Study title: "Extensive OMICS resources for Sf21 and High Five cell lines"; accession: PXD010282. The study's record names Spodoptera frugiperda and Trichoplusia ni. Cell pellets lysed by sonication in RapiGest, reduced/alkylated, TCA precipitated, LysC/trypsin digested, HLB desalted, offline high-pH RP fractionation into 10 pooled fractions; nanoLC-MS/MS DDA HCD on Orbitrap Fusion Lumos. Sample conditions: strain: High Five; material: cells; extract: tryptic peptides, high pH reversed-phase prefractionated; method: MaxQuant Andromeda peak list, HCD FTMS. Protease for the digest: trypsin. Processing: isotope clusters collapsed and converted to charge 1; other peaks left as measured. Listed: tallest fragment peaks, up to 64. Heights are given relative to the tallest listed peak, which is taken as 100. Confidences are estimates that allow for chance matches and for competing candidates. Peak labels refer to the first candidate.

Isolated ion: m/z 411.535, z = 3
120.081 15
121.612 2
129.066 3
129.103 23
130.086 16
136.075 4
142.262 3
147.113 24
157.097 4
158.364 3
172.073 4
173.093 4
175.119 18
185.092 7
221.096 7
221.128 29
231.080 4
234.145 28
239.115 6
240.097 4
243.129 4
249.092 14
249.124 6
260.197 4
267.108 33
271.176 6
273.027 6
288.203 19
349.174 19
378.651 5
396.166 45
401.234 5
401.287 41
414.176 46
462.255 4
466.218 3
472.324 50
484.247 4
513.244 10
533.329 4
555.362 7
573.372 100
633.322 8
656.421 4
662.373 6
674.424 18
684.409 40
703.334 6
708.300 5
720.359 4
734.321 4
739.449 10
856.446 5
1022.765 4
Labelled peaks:
ion	m/z
y1 +K	147.113
y2 +S	234.145
y3 +D	349.174
y4 +L	462.255
y6 +GN	633.322
y7 +S	720.359
b2 +HE	267.108
b3 +F	414.176
b4 +V	513.244
y1-H2O	129.103
y1-NH3	130.086
y7-NH3	703.334
b3-H2O	396.166
a2	239.115
imm F	120.081
Proposed peptides:
1) HEFVSGNLDSK, high, 99%
Chemical formula: C53H81N15O19; Calculated mass: 1231.5833 Da; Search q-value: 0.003; Order not fixed by the main ion series: H1-E2, G6-N7